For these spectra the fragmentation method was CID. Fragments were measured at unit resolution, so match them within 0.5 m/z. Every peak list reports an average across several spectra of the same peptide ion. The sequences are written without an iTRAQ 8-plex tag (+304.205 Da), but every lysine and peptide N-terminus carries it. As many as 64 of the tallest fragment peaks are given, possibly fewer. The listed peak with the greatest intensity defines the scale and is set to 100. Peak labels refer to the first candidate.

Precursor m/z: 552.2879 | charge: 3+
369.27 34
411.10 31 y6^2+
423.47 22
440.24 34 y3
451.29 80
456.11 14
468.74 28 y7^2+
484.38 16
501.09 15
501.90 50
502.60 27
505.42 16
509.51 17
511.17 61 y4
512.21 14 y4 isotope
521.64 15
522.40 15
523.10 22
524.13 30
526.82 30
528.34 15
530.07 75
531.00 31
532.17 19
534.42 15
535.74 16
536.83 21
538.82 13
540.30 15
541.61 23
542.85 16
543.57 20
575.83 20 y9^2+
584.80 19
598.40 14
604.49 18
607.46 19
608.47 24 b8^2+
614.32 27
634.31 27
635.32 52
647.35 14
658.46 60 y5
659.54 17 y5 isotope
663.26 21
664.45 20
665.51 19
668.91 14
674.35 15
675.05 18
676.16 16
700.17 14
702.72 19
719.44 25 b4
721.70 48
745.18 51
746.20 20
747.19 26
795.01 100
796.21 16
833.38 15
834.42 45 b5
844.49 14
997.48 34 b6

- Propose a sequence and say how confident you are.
  SIVDDYFAQHR (99%)